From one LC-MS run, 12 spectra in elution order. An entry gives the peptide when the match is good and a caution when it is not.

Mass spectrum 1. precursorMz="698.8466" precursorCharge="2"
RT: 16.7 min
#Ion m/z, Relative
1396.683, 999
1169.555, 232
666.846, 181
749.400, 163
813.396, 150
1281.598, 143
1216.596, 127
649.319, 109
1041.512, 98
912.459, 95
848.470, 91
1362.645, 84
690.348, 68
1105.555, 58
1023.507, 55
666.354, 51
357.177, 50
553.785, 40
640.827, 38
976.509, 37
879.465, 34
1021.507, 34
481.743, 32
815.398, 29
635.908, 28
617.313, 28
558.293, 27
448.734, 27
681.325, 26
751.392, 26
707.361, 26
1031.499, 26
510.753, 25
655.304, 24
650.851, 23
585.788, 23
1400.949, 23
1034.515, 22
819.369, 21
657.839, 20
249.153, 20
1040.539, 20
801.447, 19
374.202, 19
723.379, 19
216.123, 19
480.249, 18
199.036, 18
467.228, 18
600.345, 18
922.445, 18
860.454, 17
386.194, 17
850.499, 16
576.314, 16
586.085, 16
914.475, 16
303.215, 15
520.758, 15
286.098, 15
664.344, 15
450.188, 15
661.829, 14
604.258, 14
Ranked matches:
  VQEQVM(+15.99)M(+31.99)TVKR (confidence 85%)
Matched peaks:
1169.555: y9
666.846: precursor-CH4SO^2
749.400: y6-CH4SO
813.396: y6
649.319: y10^2
912.459: y7
848.470: y7-CH4SO
690.348: precursor-NH3^2
1023.507: y8-NH3
666.354: y5
357.177: b3
617.313: y10-CH4SO^2
1040.539: y8
467.228: b4-H2O
303.215: y2
520.758: y8^2

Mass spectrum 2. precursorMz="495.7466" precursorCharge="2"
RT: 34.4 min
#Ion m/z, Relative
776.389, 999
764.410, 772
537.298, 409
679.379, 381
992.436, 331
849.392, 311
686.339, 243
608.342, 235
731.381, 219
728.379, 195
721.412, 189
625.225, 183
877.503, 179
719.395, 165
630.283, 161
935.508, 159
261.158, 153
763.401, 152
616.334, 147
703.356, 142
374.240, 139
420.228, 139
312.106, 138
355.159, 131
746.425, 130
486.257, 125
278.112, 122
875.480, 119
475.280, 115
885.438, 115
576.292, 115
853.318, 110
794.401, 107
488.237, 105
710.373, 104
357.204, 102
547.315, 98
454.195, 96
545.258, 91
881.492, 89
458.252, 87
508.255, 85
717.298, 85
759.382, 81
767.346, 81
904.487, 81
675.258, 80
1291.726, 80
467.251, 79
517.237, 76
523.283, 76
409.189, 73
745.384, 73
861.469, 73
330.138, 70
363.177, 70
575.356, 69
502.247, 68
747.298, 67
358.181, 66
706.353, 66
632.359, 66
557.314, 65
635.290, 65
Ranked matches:
  DVD(-18.01)AAYLNK (confidence 70%)
  D(-18.01)VDAAYLNK (confidence 20%)
These differ only in where the modification sits.
Matched peaks (top candidate):
776.389: y7
537.298: y4
679.379: y6
608.342: y5
261.158: y2
374.240: y3
454.195: b5

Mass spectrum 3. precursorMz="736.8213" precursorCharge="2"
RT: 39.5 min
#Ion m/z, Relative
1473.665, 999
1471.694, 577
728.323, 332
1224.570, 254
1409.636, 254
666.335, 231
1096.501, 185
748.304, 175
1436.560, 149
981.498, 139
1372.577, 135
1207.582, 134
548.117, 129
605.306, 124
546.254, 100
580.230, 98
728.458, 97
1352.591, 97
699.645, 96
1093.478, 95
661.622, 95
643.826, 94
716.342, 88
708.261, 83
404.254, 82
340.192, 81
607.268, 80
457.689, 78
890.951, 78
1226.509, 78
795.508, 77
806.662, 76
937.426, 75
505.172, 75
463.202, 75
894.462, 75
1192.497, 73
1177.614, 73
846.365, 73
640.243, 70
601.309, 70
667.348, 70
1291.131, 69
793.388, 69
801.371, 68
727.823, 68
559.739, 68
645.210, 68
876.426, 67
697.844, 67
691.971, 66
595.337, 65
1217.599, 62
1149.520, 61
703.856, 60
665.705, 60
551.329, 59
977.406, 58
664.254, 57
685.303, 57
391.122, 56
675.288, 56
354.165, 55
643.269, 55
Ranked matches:
  TM(+15.99)QDSVEDFK(+27.99)TK (confidence 75%)
  TM(+15.99)QDSVEDFKTK(+27.99) (confidence 15%)
These differ only in where the modification sits.
Matched peaks (top candidate):
728.323: precursor-NH3^2
1224.570: y10
666.335: y5
1096.501: y9
981.498: y8
404.254: y3
894.462: y7
727.823: precursor-H2O^2
551.329: y4

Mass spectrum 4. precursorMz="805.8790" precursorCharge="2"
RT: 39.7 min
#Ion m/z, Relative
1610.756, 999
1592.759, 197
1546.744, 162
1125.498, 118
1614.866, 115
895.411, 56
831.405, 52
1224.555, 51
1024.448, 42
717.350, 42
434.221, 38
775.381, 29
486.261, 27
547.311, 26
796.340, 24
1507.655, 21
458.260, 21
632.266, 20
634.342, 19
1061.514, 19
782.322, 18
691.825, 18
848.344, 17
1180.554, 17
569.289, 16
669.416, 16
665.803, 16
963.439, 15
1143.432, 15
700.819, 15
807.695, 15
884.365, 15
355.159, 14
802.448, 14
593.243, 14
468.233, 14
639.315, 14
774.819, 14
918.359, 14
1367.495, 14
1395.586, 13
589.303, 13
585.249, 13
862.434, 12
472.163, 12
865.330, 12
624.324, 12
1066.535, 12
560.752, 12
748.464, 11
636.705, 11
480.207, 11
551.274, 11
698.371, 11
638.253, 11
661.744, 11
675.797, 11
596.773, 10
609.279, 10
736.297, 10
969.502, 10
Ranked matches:
  IN(+0.98)GTVTENM(+15.99)SLTDAK (confidence 95%)
Matched peaks:
1125.498: y10
895.411: y8
1224.555: y11
1024.448: y9
434.221: y4
486.261: b5
547.311: y5
458.260: a5
634.342: y6
691.825: y13^2
569.289: b6-H2O
468.233: b5-H2O

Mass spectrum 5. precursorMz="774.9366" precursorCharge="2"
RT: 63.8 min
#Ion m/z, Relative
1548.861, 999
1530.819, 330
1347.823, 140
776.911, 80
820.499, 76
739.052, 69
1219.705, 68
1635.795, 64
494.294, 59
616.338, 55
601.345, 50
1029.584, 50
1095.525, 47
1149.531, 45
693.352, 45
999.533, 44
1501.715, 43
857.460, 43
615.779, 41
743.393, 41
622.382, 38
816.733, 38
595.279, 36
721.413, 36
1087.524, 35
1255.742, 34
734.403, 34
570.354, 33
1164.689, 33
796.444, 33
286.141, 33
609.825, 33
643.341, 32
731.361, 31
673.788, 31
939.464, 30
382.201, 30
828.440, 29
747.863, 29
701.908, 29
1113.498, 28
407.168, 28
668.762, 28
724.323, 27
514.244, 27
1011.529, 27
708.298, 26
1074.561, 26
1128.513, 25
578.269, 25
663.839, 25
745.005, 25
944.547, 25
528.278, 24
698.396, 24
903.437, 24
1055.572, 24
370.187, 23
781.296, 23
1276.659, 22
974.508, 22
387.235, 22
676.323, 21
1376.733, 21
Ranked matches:
  SNKGQTLVVQFTVK (confidence 50%)
Matched peaks:
1548.861: precursor
1347.823: y12
820.499: y7
1219.705: y11
494.294: y4
601.345: y11-H2O^2
721.413: y6
643.341: b12-H2O^2
1055.572: b10

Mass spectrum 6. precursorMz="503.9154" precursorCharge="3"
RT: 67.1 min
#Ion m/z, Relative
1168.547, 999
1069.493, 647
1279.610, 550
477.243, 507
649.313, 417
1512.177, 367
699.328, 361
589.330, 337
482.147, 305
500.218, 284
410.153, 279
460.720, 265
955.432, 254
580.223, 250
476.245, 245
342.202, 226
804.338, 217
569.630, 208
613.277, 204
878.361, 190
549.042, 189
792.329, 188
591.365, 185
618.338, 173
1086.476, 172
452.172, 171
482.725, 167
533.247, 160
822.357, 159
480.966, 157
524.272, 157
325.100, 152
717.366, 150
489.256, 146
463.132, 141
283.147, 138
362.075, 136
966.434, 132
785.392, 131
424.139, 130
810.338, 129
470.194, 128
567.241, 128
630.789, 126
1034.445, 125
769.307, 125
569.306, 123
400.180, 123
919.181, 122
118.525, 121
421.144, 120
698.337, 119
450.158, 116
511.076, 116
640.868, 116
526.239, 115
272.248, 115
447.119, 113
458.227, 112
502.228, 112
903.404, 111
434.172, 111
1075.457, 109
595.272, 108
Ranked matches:
  LVEVGGDVQLDSVR + an aluminium ion in place of three protons (+23.958 Da) (site open) (confidence 35%)
Matched peaks:
1168.547: y11
1069.493: y10
1279.610: y12-H2O
649.313: y12^2
589.330: y5
955.432: y8
476.245: y4
342.202: b3
424.139: int(GD(+23.96)VQ)
526.239: y10-H2O^2
458.227: y4-H2O
903.404: b9-H2O

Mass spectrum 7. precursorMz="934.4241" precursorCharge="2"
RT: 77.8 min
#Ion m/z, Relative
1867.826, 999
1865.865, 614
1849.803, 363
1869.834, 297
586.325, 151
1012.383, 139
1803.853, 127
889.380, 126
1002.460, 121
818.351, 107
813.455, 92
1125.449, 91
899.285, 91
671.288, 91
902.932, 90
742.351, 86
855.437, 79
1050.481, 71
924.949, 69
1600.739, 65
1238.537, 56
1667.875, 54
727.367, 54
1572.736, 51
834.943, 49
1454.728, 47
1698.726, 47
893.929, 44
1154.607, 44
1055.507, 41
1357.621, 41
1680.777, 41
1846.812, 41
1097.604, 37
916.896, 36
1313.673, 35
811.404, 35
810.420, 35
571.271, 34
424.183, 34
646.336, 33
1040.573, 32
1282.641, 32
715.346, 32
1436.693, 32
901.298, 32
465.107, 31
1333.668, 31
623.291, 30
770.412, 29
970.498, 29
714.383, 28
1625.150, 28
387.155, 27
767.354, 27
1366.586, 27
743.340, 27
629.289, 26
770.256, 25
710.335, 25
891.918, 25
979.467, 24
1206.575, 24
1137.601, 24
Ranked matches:
  TVGMLSNM(+31.99)IAFYDM(+15.99)AR (confidence 35%)
Matched peaks:
889.380: y7
1002.460: y8
818.351: y6
671.288: y5
1050.481: b10
1366.586: y11
979.467: b9

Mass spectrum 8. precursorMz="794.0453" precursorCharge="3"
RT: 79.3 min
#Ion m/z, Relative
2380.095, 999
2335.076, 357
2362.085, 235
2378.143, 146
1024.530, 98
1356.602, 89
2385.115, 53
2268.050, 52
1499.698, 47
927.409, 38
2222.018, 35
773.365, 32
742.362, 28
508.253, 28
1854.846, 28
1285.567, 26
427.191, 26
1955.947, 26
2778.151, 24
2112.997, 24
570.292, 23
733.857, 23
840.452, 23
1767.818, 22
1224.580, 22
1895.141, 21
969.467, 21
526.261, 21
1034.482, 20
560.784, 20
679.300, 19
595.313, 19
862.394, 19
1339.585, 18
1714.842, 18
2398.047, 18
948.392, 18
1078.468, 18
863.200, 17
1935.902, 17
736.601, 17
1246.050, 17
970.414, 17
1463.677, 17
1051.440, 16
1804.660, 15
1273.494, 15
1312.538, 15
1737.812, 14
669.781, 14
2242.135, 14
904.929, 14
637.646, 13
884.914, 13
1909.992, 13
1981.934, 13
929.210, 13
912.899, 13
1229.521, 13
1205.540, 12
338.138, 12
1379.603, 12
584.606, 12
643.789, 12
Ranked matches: no confident match

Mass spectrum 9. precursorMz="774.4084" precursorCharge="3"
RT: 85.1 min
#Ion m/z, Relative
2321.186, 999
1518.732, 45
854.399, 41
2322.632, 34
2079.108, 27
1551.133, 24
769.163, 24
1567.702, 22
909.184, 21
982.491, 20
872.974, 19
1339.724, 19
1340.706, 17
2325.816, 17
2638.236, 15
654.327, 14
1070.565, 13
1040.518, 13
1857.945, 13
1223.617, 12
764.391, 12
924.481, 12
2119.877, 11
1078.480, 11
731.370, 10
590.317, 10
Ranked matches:
  MIP(+15.99)GGLS(-18.01)EAKPATPEIQEIVDK (confidence 15%)
  M(+15.99)IPGGLS(-18.01)EAKPATPEIQEIVDK (confidence 15%)
  M(+15.99)IPGGLSE(-18.01)AKPATPEIQEIVDK (confidence 5%)
These differ only in where the modification sits.
Matched peaks (top candidate):
2321.186: precursor
854.399: b9
982.491: b10
1339.724: y12
654.327: b7
1070.565: y9
924.481: b18^2

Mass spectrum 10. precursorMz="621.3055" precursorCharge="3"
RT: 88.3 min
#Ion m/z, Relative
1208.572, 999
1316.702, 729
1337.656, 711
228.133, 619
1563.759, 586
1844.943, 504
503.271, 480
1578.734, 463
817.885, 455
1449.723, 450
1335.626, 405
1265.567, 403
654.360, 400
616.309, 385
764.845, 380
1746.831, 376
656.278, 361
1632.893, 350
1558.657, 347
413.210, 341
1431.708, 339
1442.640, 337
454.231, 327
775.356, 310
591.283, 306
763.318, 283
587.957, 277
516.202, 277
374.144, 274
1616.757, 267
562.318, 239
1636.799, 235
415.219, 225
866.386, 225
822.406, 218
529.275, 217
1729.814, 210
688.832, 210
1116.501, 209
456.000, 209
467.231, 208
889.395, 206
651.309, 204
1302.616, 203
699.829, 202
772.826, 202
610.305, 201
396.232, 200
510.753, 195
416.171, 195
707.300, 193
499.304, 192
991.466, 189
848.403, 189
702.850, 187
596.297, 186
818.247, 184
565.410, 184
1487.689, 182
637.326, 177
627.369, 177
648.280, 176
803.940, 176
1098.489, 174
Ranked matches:
  VQANLGAPDINIEGLDAK with an aluminium ion in place of three protons (+23.958 Da) (unlocalised) (confidence 40%)
Matched peaks:
1208.572: y11
228.133: b2
1563.759: y15
1449.723: y14
654.360: b7
656.278: y6
413.210: b4
1431.708: y14-H2O
1616.757: y16-H2O
866.386: y8-NH3
637.326: b7-NH3

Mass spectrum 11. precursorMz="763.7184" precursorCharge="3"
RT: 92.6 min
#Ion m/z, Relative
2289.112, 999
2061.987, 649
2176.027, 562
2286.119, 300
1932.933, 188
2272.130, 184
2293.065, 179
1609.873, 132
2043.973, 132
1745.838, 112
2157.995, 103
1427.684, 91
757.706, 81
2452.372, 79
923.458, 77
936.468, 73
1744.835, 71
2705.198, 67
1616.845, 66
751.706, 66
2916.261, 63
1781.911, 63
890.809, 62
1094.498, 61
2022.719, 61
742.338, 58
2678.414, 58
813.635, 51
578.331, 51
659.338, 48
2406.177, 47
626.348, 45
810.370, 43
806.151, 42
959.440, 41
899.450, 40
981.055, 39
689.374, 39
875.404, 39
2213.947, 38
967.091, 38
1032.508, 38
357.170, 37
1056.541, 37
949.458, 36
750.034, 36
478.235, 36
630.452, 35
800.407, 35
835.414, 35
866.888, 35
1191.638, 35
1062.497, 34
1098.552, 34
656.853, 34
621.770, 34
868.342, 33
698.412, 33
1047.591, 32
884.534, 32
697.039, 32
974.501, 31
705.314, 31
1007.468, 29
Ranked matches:
  INESTQNW(+3.99)HQLENIGNFIK (confidence 30%)
Matched peaks:
2289.112: precursor
2061.987: y17
2176.027: y18
1932.933: y16
2043.973: y17-H2O
1745.838: y14+i
2157.995: y18-H2O
757.706: precursor-H2O^3
923.458: y15^2
1744.835: y14
1616.845: y13
578.331: y5
959.440: b8-H2O
357.170: b3
800.407: y13-NH3^2
656.853: y11^2
621.770: b10^2
1047.591: y9

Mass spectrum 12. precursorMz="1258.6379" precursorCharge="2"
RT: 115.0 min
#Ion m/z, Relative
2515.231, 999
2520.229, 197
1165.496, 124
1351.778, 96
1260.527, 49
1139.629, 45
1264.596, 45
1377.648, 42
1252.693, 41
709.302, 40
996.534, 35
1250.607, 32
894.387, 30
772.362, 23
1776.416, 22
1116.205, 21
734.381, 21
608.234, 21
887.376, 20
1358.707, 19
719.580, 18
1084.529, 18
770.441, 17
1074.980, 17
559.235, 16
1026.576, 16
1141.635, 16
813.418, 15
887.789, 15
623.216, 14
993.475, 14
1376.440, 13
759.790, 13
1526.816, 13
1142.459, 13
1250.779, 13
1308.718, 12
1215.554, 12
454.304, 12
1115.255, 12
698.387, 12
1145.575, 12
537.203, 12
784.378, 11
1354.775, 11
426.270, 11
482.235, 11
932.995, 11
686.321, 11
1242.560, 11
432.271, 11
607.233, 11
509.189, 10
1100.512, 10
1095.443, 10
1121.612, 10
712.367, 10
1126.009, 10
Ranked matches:
  NIILEEGKEILVGDVGQTVDDPY (confidence 90%)
Matched peaks:
1165.496: y11
1351.778: b12
1139.629: b10
1377.648: y13
709.302: y6
894.387: y8
454.304: b4
509.189: y4
1121.612: b10-H2O

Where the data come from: Taxon: Homo sapiens. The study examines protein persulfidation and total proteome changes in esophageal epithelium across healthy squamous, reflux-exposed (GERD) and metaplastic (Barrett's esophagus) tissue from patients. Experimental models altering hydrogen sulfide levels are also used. The digest was prepared with trypsin. The measurements were made on timsTOF Pro 2.